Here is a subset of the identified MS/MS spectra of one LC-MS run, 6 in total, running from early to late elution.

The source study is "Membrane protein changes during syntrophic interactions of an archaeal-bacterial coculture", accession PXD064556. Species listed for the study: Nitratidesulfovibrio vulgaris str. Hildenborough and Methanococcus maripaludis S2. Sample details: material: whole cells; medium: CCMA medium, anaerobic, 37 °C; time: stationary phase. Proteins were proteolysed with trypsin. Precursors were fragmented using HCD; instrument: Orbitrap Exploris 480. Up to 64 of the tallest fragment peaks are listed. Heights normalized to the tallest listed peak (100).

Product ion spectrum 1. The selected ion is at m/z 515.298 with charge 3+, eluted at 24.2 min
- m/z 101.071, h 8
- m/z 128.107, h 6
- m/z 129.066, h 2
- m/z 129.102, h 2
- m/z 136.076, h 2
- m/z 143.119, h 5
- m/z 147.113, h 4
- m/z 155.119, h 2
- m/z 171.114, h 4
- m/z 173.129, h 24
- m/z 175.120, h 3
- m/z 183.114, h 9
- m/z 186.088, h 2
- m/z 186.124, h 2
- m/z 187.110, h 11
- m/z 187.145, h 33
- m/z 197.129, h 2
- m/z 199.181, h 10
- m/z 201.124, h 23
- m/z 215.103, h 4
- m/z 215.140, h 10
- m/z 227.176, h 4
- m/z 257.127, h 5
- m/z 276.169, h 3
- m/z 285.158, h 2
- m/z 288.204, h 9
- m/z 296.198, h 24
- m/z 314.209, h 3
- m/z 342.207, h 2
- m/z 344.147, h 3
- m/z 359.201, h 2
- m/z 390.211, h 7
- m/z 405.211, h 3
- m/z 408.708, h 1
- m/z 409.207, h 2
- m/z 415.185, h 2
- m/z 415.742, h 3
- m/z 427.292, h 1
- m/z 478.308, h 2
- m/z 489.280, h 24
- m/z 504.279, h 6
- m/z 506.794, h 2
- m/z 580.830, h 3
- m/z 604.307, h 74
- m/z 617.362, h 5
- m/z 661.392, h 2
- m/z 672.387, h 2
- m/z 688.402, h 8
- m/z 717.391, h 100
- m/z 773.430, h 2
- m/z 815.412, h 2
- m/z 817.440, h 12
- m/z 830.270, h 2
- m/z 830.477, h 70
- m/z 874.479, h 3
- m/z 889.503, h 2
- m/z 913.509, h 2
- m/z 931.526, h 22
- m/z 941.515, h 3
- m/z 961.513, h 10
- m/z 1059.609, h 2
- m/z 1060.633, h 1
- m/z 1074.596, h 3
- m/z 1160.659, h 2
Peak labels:
| m/z | ion |
|---|---|
| 147.113 | y1 |
| 661.392 | y6 |
| 889.503 | y8 |
| 1059.609 | y10 |
| 1160.659 | y11 |
| 580.830 | y11++ |
| 171.114 | b2 |
| 285.158 | b3 |
| 129.102 | y1-H2O |
| 314.209 | y3-NH3 |
| 143.119 | a2 |
Suggested sequence: VANVTGLDISKDAIK - 90%
Modified residues: none
Elemental formula: C67H118N18O23
Organism: Methanococcus maripaludis
Measured neutral mass: 1542.872 Da
Stretches of unproven order: V1-A2, G6-L7, D8-I9, S10-I14
Apparently also in the isolation window: VTILDVNTR, 2+, precursor 515.80. Ions: y1 175.120, b2 201.124, y2 276.169, y3 390.211, b4 427.292, y4 489.280, y5 604.307, y6 717.391, y7 830.477, y8 931.526

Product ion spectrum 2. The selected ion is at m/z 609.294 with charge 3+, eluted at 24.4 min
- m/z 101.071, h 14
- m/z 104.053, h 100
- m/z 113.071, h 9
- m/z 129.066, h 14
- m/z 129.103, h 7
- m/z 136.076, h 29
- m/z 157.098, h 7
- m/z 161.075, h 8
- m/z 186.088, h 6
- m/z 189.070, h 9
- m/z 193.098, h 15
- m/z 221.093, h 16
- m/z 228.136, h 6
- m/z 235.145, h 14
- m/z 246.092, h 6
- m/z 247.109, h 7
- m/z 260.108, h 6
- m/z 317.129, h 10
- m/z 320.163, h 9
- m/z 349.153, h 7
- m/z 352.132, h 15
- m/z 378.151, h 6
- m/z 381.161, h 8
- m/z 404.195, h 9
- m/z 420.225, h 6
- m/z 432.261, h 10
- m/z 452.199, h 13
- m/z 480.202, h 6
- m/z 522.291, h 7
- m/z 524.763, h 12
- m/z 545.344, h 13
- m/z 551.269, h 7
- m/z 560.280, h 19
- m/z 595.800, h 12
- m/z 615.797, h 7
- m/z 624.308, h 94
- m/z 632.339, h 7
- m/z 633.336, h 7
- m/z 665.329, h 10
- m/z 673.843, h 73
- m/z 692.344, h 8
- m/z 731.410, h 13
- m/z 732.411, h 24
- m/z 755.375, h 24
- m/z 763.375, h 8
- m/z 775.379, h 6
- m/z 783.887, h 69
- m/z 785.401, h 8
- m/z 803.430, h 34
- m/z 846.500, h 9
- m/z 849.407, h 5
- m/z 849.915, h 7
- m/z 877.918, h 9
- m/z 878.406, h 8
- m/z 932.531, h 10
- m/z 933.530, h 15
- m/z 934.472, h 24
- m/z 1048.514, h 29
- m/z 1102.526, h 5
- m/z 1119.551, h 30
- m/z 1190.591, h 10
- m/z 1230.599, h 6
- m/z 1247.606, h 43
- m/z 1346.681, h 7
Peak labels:
| m/z | ion |
|---|---|
| 432.261 | y3 |
| 545.344 | y4 |
| 803.430 | y6 |
| 934.472 | y7 |
| 1048.514 | y8 |
| 524.763 | y8++ |
| 1119.551 | y9 |
| 560.280 | y9++ |
| 1190.591 | y10 |
| 595.800 | y10++ |
| 1247.606 | y11 |
| 624.308 | y11++ |
| 1346.681 | y12 |
| 673.843 | y12++ |
| 755.375 | y13++ |
| 783.887 | y14++ |
| 849.407 | y15++ |
| 877.918 | y16++ |
| 129.066 | b2 |
| 260.108 | b3 |
| 317.129 | b4 |
| 129.103 | y1-H2O |
| 1102.526 | y9-NH3 |
| 551.269 | y9-H2O++ |
| 615.797 | y11-NH3++ |
| 665.329 | y12-NH3++ |
| 775.379 | y14-NH3++ |
| 101.071 | a2 |
| 157.098 | int(VG) |
| 161.075 | int(GM-CO) |
| 186.088 | int(AN) |
| 189.070 | int(GM) |
| 193.098 | int(GY-CO) |
| 221.093 | int(GY) |
| 228.136 | int(VGA) |
| 246.092 | int(NM) |
| 320.163 | int(GYV) |
| 352.132 | int(MGY) |
| 104.053 | imm(M) |
| 136.076 | imm(Y) |
| 849.915 | y15++ M+1 |
Suggested sequence: AGMGYVGAANMEELREK - 99%
Modified residues: none
Elemental formula: C76H124N22O26S2
Organism: Nitratidesulfovibrio vulgaris
Measured neutral mass: 1824.860 Da
Stretches of unproven order: R15-K17

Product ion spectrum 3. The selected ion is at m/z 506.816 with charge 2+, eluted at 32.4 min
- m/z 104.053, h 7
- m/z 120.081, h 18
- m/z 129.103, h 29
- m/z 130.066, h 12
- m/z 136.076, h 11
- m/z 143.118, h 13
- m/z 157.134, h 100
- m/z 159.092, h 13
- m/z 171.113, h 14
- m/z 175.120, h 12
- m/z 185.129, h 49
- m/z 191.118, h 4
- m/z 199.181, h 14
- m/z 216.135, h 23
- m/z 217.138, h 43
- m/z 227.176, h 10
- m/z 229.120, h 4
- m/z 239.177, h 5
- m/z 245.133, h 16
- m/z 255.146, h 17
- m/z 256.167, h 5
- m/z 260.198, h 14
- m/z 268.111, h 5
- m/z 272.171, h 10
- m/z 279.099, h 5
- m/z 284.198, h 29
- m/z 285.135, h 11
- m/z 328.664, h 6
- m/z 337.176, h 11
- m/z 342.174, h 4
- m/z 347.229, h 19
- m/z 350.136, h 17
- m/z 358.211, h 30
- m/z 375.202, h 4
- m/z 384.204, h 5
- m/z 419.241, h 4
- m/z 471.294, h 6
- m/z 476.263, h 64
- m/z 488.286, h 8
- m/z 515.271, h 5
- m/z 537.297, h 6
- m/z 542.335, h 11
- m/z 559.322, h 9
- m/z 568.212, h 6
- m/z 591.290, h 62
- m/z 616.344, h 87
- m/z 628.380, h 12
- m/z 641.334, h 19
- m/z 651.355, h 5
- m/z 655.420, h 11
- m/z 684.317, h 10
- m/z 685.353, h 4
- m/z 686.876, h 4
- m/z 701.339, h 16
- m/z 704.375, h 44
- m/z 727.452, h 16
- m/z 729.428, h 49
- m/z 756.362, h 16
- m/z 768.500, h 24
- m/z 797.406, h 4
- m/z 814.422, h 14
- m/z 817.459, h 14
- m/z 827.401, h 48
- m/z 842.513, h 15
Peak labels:
| m/z | ion |
|---|---|
| 175.120 | y1 |
| 375.202 | y3 |
| 488.286 | y4 |
| 559.322 | y5 |
| 616.344 | y6 |
| 729.428 | y7 |
| 842.513 | y8 |
| 171.113 | b2 |
| 284.198 | b3 |
| 143.118 | a2 |
| 256.167 | int(ALA) |
Suggested sequence: GLLLGALAER - 90%
Modified residues: none
Elemental formula: C45H81N13O13
Measured neutral mass: 1011.617 Da
Stretches of unproven order: G1-L2, A8-E9
Apparently also in the isolation window: SKGANGWLLDGFPR, 3+, precursor 506.60. Ions: b2 216.135, y2 272.171, y3 419.241, y4 476.263, y5 591.290, b7 701.339, y6 704.375, b8 814.422, y7 817.459

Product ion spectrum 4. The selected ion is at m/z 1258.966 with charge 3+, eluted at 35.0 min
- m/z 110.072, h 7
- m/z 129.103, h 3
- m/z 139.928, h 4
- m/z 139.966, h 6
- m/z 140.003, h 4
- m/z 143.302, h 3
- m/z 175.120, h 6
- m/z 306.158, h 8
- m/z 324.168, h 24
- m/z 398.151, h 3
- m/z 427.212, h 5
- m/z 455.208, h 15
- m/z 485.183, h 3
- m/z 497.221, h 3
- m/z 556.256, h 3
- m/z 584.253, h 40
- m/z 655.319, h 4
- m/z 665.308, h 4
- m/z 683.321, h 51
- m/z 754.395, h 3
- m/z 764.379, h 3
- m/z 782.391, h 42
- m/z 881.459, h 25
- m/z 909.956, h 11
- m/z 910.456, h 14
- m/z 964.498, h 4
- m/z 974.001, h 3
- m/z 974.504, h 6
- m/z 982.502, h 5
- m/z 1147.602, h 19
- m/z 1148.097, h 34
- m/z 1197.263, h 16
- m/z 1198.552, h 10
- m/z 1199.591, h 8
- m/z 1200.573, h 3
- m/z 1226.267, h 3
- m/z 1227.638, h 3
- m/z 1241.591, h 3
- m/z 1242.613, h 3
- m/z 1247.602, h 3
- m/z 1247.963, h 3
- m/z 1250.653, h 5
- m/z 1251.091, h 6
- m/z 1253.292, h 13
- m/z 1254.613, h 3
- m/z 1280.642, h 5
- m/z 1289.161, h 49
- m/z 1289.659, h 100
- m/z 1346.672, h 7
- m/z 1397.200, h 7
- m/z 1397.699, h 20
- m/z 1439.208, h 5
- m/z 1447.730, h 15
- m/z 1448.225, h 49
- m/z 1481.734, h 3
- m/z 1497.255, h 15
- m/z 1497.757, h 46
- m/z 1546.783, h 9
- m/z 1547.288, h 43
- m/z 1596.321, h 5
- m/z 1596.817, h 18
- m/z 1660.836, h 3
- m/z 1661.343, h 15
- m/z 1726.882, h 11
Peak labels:
| m/z | ion |
|---|---|
| 175.120 | y1 |
| 909.956 | y17++ |
| 974.001 | y18++ |
| 1147.602 | y21++ |
| 1289.161 | y24++ |
| 1346.672 | y25++ |
| 1397.200 | y26++ |
| 1447.730 | y27++ |
| 1497.255 | y28++ |
| 1546.783 | y29++ |
| 1596.321 | y30++ |
| 1660.836 | y31++ |
| 324.168 | b3 |
| 455.208 | b4 |
| 584.253 | b5 |
| 683.321 | b6 |
| 782.391 | b7 |
| 881.459 | b8 |
| 982.502 | b9 |
| 1280.642 | y24-NH3++ |
| 1439.208 | y27-NH3++ |
| 306.158 | b3-H2O |
| 665.308 | b6-H2O |
| 764.379 | b7-H2O |
| 964.498 | b9-H2O |
| 427.212 | a4 |
| 556.256 | a5 |
| 754.395 | a7 |
| 1253.292 | precursor-NH3+++ |
| 398.151 | int(HME) |
| 485.183 | int(SHME) |
| 497.221 | int(HMEV) |
| 110.072 | imm(H) |
| 910.456 | y17++ M+1 |
| 974.504 | y18++ M+1 |
| 1148.097 | y21++ M+1 |
| 1289.659 | y24++ M+1 |
| 1397.699 | y26++ M+1 |
| 1448.225 | y27++ M+1 |
| 1497.757 | y28++ M+1 |
Suggested sequence: VSHMEVVVTTDPADALYKPSANVLMESVGQSMGRR - 90%
Modified residues: none
Elemental formula: C160H264N46O53S3
Organism: Nitratidesulfovibrio vulgaris
Measured neutral mass: 3773.876 Da
Stretches of unproven order: V1-H3, P12-D14, A15-Y17, P19-R34

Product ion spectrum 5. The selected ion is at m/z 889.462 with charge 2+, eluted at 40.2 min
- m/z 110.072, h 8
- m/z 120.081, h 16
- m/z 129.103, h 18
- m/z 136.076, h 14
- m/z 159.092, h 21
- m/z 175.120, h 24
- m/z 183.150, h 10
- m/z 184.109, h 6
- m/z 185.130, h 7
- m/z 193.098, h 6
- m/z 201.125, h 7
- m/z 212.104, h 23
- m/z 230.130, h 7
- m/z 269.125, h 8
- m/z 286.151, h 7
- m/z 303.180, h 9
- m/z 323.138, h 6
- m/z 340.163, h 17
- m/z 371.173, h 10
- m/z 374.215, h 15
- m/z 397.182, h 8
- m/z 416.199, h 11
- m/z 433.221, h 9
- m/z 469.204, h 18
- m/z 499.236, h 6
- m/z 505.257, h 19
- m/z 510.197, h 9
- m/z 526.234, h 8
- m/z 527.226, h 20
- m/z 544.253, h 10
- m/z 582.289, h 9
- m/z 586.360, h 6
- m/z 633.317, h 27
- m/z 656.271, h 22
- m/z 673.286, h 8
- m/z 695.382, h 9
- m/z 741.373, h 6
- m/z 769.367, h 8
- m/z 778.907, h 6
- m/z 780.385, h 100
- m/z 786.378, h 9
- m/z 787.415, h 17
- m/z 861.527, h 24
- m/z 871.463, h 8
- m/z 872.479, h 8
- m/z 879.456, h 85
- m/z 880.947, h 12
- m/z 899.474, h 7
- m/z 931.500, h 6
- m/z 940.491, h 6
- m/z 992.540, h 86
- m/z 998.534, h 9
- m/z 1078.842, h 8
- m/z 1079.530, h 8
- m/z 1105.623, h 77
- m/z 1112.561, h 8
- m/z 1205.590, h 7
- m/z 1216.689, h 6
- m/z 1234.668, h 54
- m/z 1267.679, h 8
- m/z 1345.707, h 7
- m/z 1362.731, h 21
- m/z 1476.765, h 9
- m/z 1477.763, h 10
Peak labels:
| m/z | ion |
|---|---|
| 175.120 | y1 |
| 303.180 | y2 |
| 374.215 | y3 |
| 505.257 | y4 |
| 633.317 | y5 |
| 780.385 | y6 |
| 879.456 | y7 |
| 992.540 | y8 |
| 1105.623 | y9 |
| 1234.668 | y10 |
| 1362.731 | y11 |
| 1476.765 | y12 |
| 787.415 | y13++ |
| 416.199 | b4 |
| 544.253 | b5 |
| 786.378 | b7 |
| 899.474 | b8 |
| 998.534 | b9 |
| 286.151 | y2-NH3 |
| 1345.707 | y11-NH3 |
| 778.907 | y13-NH3++ |
| 527.226 | b5-NH3 |
| 656.271 | b6-NH3 |
| 880.947 | precursor-NH3++ |
| 184.109 | int(PN-CO) |
| 212.104 | int(PN) |
| 269.125 | int(GPN) |
| 340.163 | int(PNQ) |
| 397.182 | int(GPNQ) |
| 469.204 | int(PNQE) |
| 582.289 | int(PNQEL) |
| 120.081 | imm(F) |
| 1477.763 | y12 M+1 |
Suggested sequence: FGPNQELLVFQMAQR - 99%
Modified residues: none
Elemental formula: C80H124N22O22S
Organism: Nitratidesulfovibrio vulgaris
Measured neutral mass: 1776.909 Da
Stretches of unproven order: F1-G2

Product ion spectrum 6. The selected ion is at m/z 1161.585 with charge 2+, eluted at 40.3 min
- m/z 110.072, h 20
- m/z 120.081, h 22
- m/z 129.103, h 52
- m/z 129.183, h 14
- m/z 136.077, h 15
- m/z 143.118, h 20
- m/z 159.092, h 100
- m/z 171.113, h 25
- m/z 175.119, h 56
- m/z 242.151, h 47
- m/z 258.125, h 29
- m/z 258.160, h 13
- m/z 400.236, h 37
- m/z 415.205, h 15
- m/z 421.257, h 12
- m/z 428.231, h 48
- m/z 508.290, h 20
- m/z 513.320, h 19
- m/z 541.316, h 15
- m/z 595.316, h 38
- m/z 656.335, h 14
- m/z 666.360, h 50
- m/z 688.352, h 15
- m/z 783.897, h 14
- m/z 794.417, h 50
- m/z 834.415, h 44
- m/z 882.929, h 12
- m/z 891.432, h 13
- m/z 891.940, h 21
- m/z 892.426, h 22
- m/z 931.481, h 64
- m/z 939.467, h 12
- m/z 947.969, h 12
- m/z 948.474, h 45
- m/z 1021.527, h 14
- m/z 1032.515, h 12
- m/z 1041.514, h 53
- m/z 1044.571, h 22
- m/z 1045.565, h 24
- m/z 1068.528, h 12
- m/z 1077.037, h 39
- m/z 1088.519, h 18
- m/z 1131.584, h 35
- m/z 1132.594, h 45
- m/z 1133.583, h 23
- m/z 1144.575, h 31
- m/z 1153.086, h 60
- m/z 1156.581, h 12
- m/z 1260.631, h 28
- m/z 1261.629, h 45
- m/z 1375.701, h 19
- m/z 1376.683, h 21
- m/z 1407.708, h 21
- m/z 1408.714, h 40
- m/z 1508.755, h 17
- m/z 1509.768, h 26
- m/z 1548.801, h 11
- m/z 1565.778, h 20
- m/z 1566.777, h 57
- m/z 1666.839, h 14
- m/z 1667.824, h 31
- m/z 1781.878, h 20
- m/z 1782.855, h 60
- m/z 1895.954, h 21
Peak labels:
| m/z | ion |
|---|---|
| 175.119 | y1 |
| 421.257 | y3 |
| 508.290 | y4 |
| 595.316 | y5 |
| 666.360 | y6 |
| 794.417 | y7 |
| 931.481 | y8 |
| 1044.571 | y9 |
| 1131.584 | y10 |
| 1260.631 | y11 |
| 1407.708 | y12 |
| 1508.755 | y13 |
| 1565.778 | y14 |
| 1666.839 | y15 |
| 891.432 | y16++ |
| 947.969 | y17++ |
| 171.113 | b2 |
| 242.151 | b3 |
| 428.231 | b4 |
| 541.316 | b5 |
| 656.335 | b6 |
| 882.929 | y16-NH3++ |
| 939.467 | y17-NH3++ |
| 143.118 | a2 |
| 400.236 | a4 |
| 513.320 | a5 |
| 1153.086 | precursor-NH3++ |
| 258.125 | int(AW) |
| 110.072 | imm(H) |
| 120.081 | imm(F) |
| 159.092 | imm(W) |
| 891.940 | y16++ M+1 |
| 1132.594 | y10 M+1 |
| 1509.768 | y13 M+1 |
Suggested sequence: GIAWLDTGTFESLHQASSFVR - 99%
Modified residues: none
Elemental formula: C105H156N28O32
Organism: Nitratidesulfovibrio vulgaris
Measured neutral mass: 2321.155 Da
Stretches of unproven order: G1-I2, F19-V20